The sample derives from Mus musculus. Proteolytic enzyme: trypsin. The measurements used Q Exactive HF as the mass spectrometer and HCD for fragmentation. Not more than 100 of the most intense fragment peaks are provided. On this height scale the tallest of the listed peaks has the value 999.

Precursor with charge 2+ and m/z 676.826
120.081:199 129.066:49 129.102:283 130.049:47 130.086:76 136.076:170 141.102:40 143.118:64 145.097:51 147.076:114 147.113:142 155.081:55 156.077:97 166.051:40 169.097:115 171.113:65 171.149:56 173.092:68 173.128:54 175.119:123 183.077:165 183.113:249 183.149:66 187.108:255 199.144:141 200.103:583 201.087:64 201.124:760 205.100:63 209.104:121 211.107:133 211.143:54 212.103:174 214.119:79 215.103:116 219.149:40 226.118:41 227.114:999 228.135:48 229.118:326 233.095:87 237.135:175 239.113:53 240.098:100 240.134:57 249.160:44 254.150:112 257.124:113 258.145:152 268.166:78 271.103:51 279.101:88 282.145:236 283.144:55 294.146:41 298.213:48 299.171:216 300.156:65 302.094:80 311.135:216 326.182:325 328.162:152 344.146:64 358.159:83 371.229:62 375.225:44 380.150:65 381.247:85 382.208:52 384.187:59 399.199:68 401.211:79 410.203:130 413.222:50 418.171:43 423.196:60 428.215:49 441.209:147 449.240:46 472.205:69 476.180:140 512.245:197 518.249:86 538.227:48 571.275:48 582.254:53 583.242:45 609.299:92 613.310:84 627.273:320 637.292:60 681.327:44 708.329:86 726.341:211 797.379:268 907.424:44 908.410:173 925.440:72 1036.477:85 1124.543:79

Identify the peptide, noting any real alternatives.
EVAQQAVDADVHA, probability 99%

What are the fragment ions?
y2 (227.114), y3 (326.182), y4 (441.209), y5 (512.245), y6 (627.273), y7 (726.341), y8 (797.379), y8 2+ (399.199), y9 (925.440), y11 (1124.543), b2 (229.118), b3 (300.156), b4 (428.215), y2-H2O (209.104), y4-H2O (423.196), y7-H2O (708.329), y9-H2O (907.424), y9-NH3 (908.410), y10-NH3 (1036.477), y10-H2O 2+ (518.249), b2-H2O (211.107), b3-H2O (282.145), b4-H2O (410.203), b6-H2O (609.299), a2 (201.124), int. VA-CO (143.118), int. VA (171.113), int. VD-CO (187.108), int. AQ (200.103), int. VD (215.103), int. VH (237.135), int. QQ (257.124), int. VAQ (299.171), int. AQQ (328.162)

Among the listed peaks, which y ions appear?
y2, y3, y4, y5, y6, y7, y8, y9 and y11.

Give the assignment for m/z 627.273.
That's y6 at m/z 627.273, in other words the last 6 residues (DADVHA), charge 1+.

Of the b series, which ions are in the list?
b2, b3 and b4.